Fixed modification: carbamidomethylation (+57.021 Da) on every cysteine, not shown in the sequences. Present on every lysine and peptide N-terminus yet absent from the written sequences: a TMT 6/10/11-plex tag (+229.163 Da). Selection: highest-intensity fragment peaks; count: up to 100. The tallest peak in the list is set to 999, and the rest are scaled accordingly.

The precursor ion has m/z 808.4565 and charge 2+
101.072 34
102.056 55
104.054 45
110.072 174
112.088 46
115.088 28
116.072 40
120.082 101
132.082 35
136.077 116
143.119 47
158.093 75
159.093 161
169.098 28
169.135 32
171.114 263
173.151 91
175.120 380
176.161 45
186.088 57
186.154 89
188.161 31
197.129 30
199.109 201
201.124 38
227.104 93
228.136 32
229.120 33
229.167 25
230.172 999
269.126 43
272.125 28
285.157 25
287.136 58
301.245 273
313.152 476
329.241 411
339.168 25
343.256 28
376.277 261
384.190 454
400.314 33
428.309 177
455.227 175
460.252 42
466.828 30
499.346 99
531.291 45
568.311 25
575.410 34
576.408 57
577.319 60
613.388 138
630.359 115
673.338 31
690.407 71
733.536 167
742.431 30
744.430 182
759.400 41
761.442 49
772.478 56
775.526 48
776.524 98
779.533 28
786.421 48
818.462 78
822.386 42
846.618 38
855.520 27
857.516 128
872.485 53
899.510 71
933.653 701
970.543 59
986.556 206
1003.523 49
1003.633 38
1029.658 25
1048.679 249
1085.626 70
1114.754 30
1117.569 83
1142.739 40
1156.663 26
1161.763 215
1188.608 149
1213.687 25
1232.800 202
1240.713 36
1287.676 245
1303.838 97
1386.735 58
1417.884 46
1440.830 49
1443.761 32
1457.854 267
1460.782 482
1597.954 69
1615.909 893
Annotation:
175.120  y1
460.252  y4
531.291  y5
630.359  y6
759.400  y7
872.485  y8
1003.523  y9
1117.569  y10
1188.608  y11
1287.676  y12
329.241  b1
428.309  b2
499.346  b3
613.388  b4
744.430  b5
857.516  b6
986.556  b7
1085.626  b8
1156.663  b9
1213.687  b10
158.093  y1-NH3
287.136  y2-NH3
301.245  a1
400.314  a2
1615.909  prec
228.136  VAG internal
285.157  VAN internal
102.056  Imm-E
104.054  Imm-M
112.088  Imm-R-NH3
230.172  cleaved tag
Candidate: VVANMLEVAGVER, confident
PTMs: only the fixed ones | Chemical formula: C67[13C]4H123N18[15N]O21S | Error: +1.1 ppm | Matched intensity: 42% | Bonds covered: 11 of 12 | Protein match: Ribose-phosphate pyrophosphokinase (prsA, Q0KEP8) | Position in protein: 114-126 | Taxon: Cupriavidus necator

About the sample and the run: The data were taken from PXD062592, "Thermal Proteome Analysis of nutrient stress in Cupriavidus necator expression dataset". The origin of the sample is Cupriavidus necator H16. Sample details: strain: H16; material: cells. Cleavage enzyme: trypsin. Mass spectrometer: Q Exactive. The peak lists were processed by MaxQuant, which moves fragments of known charge to their 1+ m/z.